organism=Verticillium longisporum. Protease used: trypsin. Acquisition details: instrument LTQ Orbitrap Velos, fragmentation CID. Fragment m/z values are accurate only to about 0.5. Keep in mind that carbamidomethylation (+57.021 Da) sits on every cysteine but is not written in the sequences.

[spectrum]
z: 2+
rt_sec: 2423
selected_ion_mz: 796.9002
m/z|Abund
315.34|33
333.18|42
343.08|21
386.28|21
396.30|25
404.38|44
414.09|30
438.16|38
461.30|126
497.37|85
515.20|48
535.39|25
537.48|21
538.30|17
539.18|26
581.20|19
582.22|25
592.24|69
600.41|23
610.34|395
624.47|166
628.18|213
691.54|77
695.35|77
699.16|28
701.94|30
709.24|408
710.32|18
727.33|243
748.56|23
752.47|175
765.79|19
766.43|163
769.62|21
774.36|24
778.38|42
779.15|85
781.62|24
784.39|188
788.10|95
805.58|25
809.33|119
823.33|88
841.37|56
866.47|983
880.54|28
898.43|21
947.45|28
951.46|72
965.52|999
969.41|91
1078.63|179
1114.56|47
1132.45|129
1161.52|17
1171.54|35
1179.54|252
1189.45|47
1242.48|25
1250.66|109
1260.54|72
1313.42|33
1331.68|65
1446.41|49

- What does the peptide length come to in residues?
  The peptide has 18 residues.

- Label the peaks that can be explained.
  y3	333.18
b4	343.08
y4	404.38
b5	414.09
y5	461.30
b6-H2O	497.37
b6	515.20
a7	600.41
b7-H2O	610.34
y6	624.47
b7	628.18
y7	695.35
b8-H2O	709.24
b8-H2O M+1	710.32
b8	727.33
y8	752.47
b9-H2O	766.43
b9	784.39
precursor-H2O++	788.10
y9	809.33
b10-H2O	823.33
b10	841.37
y10	866.47
b11-H2O	880.54
b11	898.43
y11-H2O	947.45
b12-H2O	951.46
y11	965.52
b12	969.41
y12	1078.63
b13-H2O	1114.56
b13	1132.45
b14-H2O	1171.54
y13	1179.54
b14	1189.45
b15-H2O	1242.48
y14	1250.66
b15	1260.54
b16	1331.68

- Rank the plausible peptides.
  {"GDGLATIVGGGAYGAADK": "firm"}

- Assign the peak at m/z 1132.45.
  It is b13 at m/z 1132.45: the first 13 residues (GDGLATIVGGGAY), charge 1+.

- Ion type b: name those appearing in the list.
  b4, b5, b6, b7, b8, b9, b10, b11, b12, b13, b14, b15 and b16.

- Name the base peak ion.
  m/z 965.52 is y11: the last 11 residues (VGGGAYGAADK), charge 1+.